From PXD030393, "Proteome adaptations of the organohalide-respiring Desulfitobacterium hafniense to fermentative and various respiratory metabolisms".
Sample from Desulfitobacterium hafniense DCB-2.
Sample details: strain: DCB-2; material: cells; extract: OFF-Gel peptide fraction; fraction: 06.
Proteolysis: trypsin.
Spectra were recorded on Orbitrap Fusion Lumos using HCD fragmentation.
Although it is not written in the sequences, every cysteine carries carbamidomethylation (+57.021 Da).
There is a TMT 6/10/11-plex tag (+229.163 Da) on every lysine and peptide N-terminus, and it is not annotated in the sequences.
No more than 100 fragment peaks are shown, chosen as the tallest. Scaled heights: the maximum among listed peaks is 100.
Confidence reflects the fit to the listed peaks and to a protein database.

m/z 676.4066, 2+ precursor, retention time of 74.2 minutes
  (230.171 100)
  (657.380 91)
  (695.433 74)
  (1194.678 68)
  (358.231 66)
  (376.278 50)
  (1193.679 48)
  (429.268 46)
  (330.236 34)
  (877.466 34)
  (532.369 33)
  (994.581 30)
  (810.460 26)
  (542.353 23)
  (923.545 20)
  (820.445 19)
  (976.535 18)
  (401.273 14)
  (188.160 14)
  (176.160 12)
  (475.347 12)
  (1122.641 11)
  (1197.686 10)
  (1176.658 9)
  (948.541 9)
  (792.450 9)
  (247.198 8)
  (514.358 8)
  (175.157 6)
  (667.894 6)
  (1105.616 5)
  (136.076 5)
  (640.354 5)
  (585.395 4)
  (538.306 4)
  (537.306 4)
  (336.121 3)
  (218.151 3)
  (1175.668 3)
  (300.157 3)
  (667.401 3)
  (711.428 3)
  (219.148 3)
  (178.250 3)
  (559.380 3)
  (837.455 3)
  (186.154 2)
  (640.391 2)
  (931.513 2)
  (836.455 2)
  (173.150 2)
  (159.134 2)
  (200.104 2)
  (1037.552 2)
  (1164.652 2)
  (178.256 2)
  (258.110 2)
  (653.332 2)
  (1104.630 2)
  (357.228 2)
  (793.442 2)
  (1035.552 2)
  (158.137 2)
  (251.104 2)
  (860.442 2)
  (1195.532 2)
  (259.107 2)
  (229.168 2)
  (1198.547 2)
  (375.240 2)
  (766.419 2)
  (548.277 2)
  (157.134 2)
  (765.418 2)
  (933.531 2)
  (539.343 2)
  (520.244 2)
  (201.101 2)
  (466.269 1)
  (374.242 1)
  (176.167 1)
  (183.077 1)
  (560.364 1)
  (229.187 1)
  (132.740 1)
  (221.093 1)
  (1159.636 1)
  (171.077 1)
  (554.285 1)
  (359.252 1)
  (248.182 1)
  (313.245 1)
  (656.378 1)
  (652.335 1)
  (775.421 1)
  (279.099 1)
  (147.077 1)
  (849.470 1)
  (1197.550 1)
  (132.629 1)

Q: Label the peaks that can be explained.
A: 136.08 Y immonium, 221.09 internal-YG, 230.17 whole tag, 251.10 internal-DY-CO, 279.10 internal-DY, 300.16 internal-ALD, 330.24 a1, 336.12 internal-DYG, 358.23 b1, 359.25 y1-NH3, 376.28 y1, 401.27 a2, 429.27 b2, 475.35 y2, 514.36 a3, 532.37 y3, 542.35 b3, 640.35 b4-NH3, 657.38 b4, 667.40 p-H2O++, 667.89 p-NH3++, 695.43 y4, 792.45 y5-H2O, 810.46 y5, 820.45 b5, 849.47 a6, 860.44 b6-NH3, 877.47 b6, 923.55 y6, 948.54 a7, 976.54 b7, 994.58 y7

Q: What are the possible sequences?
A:
#1 QALDYGVK	almost certain, 99%

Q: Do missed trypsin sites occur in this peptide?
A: The peptide contains none.

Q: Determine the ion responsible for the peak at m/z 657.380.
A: At m/z 657.380 the ion is b4, which denotes the first 4 residues (QALD), charge 1+.